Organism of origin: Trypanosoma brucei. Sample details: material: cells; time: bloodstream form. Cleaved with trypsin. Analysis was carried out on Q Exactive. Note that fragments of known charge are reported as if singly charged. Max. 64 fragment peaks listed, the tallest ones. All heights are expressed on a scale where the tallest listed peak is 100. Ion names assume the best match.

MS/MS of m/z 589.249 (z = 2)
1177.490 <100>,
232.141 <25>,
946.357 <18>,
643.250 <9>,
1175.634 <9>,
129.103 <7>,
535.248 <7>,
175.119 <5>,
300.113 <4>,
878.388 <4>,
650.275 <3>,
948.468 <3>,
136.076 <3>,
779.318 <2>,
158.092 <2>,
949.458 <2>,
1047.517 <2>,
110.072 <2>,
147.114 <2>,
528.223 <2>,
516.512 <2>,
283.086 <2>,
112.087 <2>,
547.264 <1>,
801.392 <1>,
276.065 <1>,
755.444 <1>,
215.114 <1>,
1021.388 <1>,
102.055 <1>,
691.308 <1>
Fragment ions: y1 +R 175.119; y2 +G 232.141; y5 +STD 535.248; y6 +D 650.275; y7 +E 779.318; y8 +V 878.388; b2 +C[+39.9949]R 300.113; b4 +VE 528.223; b5 +D 643.250; b8 +STD 946.357; y1-NH3 158.092; y2-NH3 215.114; b2-NH3 283.086; parent 1177.490; E immonium 102.055; R-NH3 immonium 112.087
Best match: C[+39.9949]RVEDSTDGR
Reliability: 75%
Next best: anything else, probability 25%
Observed mass: 1176.483 Da